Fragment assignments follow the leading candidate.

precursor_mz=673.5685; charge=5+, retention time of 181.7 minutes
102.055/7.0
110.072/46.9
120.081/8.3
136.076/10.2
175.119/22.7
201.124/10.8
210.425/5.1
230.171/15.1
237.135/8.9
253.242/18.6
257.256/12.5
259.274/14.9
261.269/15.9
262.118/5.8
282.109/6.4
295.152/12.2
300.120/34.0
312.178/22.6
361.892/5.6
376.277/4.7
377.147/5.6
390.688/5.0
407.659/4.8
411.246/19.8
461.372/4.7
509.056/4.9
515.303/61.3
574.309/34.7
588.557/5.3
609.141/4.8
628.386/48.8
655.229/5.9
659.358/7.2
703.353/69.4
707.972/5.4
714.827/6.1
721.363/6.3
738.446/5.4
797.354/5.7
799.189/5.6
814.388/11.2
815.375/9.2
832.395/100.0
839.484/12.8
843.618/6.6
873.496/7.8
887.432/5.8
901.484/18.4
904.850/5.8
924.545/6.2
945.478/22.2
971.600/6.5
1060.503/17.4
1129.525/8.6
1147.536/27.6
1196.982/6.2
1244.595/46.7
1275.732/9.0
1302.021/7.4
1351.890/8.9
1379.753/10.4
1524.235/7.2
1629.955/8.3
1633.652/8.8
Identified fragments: E immonium 102.055, H immonium 110.072, F immonium 120.081, Y immonium 136.076, y_1 175.119, intact tag 230.171, internal-HV 237.135, internal-NF 262.118, internal-PSD-H2O 282.109, y_2-NH3 295.152, internal-PSD 300.120, y_2 312.178, internal-NFD 377.147, y_3 411.246, b_3 515.303, y_4 574.309, b_4 628.386, y_5 703.353, y_6-H2O 814.388, y_6-NH3 815.375, y_6 832.395, b_6 839.484, y_7 945.478, y_8 1060.503, y_9-H2O 1129.525, y_9 1147.536, y_10 1244.595
ID: [TMT6plex]-GLDIPNVK[TMT6plex]HVVNFDLPSDIEEYVHR
Match probability: 99%
Could also be: none found
Molecular formula: C147[13C]8H241N37[15N]2O44 | Monoisotopic mass: 3362.8029 Da | Precursor error: +1.0 ppm | Intensity explained: 71% | Cleavages seen: 13 of 24 | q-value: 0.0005 | Protein match: RNA helicase (MGAL_10B055358, A0A8B6C6W9) | Position in protein: 671-695 | Residues whose order the peaks leave open: G1-D3, P5-N6, V7-L15

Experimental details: Sample from Mytilus galloprovincialis. Recorded for this sample: run type: fraction series; material: gills; mixed conditions: control, solvent control (acetone) and TDCPP 10 µg/L at 7 and 28 days; extract: high pH reversed-phase peptide fraction; fraction: fraction 5. The sample was digested using trypsin. MS used: LTQ Orbitrap Elite.